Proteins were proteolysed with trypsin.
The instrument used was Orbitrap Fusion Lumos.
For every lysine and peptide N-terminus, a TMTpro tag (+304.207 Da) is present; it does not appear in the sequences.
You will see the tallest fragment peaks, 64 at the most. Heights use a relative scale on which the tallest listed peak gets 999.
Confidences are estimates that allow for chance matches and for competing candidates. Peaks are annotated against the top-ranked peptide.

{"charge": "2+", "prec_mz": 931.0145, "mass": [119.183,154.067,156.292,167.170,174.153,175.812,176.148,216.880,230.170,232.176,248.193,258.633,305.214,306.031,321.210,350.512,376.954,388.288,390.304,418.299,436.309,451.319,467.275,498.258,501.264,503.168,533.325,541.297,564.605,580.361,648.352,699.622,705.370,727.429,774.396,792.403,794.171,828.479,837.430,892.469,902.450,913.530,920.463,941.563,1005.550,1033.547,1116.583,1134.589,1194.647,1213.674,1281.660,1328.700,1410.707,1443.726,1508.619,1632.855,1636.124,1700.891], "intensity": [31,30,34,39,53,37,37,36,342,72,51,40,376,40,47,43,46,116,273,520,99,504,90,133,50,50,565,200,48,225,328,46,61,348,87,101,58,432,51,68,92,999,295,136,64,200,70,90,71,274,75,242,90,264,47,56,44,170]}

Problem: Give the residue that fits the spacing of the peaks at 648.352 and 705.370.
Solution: The two peaks differ by 57.018; this matches glycine (G), residue mass 57.021.

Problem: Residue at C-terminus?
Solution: K (lysine).

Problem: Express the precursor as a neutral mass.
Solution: First m/z − 1.00728, then × 2: 1860.014 Da.

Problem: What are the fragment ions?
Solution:
* 305.214 = whole tag
* 390.304 = a1+
* 418.299 = b1+
* 451.319 = y1+
* 533.325 = b2+
* 580.361 = y2+
* 648.352 = b3+
* 705.370 = b4+
* 727.429 = y3+
* 774.396 = b5-H2O+
* 792.403 = b5+
* 828.479 = y4+
* 892.469 = a6+
* 902.450 = b6-H2O+
* 920.463 = b6+
* 941.563 = y5+
* 1005.550 = a7+
* 1033.547 = b7+
* 1116.583 = b8-H2O+
* 1134.589 = b8+
* 1213.674 = y8+
* 1281.660 = b9+
* 1328.700 = y9+
* 1410.707 = b10+
* 1443.726 = y10+

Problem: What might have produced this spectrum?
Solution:
  LN(deam)DGSQITFEK (0.99)

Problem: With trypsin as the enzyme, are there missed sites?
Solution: None.

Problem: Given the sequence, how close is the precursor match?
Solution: The expected m/z is 931.0136, making the error +1.0 ppm.

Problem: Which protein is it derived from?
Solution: Apoptosis-inducing factor 1, mitochondrial (Aifm1, Q9Z0X1), residues 244 to 254.